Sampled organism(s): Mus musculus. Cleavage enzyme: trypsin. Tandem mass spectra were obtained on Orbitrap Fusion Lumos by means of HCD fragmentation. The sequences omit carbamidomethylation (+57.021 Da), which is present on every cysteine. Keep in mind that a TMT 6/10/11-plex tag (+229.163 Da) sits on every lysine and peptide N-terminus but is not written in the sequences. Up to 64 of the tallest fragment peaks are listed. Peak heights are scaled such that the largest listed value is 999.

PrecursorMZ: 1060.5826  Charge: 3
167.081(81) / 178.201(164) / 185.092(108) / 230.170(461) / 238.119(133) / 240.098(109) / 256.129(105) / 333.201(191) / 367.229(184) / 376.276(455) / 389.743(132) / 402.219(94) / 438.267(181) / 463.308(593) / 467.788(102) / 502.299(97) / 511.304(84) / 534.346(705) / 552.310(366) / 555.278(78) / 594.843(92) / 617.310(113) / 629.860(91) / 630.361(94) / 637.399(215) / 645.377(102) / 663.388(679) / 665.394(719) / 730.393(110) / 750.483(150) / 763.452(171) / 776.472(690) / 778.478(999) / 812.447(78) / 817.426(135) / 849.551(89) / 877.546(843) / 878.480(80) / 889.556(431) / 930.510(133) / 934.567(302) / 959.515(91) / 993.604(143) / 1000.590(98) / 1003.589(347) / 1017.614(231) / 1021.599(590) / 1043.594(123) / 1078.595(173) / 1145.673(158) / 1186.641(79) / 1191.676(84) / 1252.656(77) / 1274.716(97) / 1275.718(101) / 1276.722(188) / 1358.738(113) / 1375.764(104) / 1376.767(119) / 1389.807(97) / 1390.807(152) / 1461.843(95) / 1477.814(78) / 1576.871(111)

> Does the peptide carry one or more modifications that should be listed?
No, none.

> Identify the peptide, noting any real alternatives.
1) HANLLVGSPSALADQTTEQQLLEASK: firm

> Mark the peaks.
- 376.28: y(1)
- 463.31: y(2)
- 534.35: y(3)
- 663.39: y(4)
- 776.47: y(5)
- 889.56: y(6)
- 1017.61: y(7)
- 1145.67: y(8)
- 1274.72: y(9)
- 1375.76: y(10)
- 367.23: b(1)
- 438.27: b(2)
- 552.31: b(3)
- 665.39: b(4)
- 333.20: b(4)++
- 778.48: b(5)
- 389.74: b(5)++
- 877.55: b(6)
- 934.57: b(7)
- 467.79: b(7)++
- 1021.60: b(8)
- 511.30: b(8)++
- 1276.72: b(11)
- 1389.81: b(12)
- 645.38: y(4)-H2O
- 1000.59: y(7)-NH3
- 1358.74: y(10)-NH3
- 730.39: y(11)-NH3++
- 1003.59: b(8)-H2O
- 502.30: b(8)-H2O++
- 629.86: b(11)-H2O++
- 637.40: a(4)
- 750.48: a(5)
- 849.55: a(6)
- 993.60: a(8)
- 167.08: internal SP-H2O
- 185.09: internal SP
- 238.12: internal PSA-H2O
- 256.13: internal PSA
- 555.28: internal PSALAD
- 230.17: cleaved tag
- 630.36: b(11)-H2O++ isotope
- 1275.72: y(9) isotope
- 1376.77: y(10) isotope
- 1390.81: b(12) isotope

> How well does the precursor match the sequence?
m/z (calc) = 1060.5819; error = +0.6 ppm.